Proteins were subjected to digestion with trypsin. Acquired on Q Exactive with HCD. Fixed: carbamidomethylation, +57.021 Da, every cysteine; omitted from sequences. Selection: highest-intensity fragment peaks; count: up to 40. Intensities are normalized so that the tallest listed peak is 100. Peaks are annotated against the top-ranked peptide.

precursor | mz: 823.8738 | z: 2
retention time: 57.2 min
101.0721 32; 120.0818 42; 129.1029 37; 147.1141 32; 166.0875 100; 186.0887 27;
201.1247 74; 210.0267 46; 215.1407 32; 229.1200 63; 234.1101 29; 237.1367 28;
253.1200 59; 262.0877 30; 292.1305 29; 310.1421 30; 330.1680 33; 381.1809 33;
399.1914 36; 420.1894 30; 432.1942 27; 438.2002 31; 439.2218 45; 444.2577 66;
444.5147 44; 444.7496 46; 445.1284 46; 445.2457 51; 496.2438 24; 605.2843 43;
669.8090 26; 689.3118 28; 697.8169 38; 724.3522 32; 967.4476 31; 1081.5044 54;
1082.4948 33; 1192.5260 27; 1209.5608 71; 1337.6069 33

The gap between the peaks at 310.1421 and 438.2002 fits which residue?
Spacing 128.0581 -> glutamine (Q), residue mass 128.0586.

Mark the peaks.
imm. Q at 101.0721 | imm. F at 120.0818 | y1 at 166.0875 | int. QG at 186.0887 | a2 at 201.1247 | int. LT at 215.1407 | b2 at 229.1200 | y2 at 253.1200 | y3-H2O at 292.1305 | y3 at 310.1421 | b3 at 330.1680 | b4-H2O at 399.1914 | y4-H2O at 420.1894 | y4 at 438.2002 | b11 2+ at 605.2843 | b13-NH3 2+ at 689.3118 | b13 2+ at 697.8169 | b9 at 967.4476 | b10 at 1081.5044 | b11-NH3 at 1192.5260 | b11 at 1209.5608 | b12 at 1337.6069

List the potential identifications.
* DLTSLGHNENQQGSF: almost certain

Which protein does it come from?
Complement component C6 (C6, P13671), residues 257 to 271.